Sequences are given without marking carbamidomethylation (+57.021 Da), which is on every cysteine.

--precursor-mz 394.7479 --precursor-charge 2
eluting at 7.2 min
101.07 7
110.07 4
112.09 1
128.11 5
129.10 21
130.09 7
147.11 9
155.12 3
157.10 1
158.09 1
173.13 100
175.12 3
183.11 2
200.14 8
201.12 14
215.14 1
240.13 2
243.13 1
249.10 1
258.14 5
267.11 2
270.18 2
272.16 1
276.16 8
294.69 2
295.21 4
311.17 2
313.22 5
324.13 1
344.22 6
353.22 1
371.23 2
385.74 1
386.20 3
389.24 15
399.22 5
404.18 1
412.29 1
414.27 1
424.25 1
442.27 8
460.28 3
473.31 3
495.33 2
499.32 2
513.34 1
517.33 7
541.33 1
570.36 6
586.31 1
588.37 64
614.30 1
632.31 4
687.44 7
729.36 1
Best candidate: TVAKLEK
Assignment confidence: confident
PTMs: none; Chemical formula: C35H65N9O11; Precursor error: +1.1 ppm; Source protein: Tropomyosin alpha-4 chain (TPM4, P67936); Protein positions: 209-215; Taxon: Homo sapiens; Residues whose order the peaks leave open: none
Fragment matches: 173.13 is a(2), 588.37 is y(5), 129.10 is y(1)-H2O, 389.24 is y(3), 201.12 is b(2), 147.11 is y(1), 200.14 is AK internal, 276.16 is y(2), 442.27 is AKLE internal, 517.33 is y(4), 130.09 is y(1)-NH3, 687.44 is y(6), 570.36 is y(5)-H2O, 344.22 is y(6)^2, 258.14 is y(2)-H2O, 313.22 is AKL internal, 371.23 is y(3)-H2O, 499.32 is y(4)-H2O, 495.33 is b(5)-H2O, 294.69 is y(5)^2, 183.11 is b(2)-H2O, 513.34 is b(5), 215.14 is LE-CO internal, 243.13 is LE internal, 412.29 is VAKL internal, 385.74 is precursor-H2O^2, 272.16 is b(3)

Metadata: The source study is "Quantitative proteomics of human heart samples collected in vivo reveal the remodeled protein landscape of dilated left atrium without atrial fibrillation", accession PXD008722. Sample from Homo sapiens. Conditions of this sample: material: right atrium biopsy; clinical group: mitral valve regurgitation; fraction: 1. The sample was digested using trypsin. Spectra were acquired by HCD fragmentation; the instrument was Q Exactive.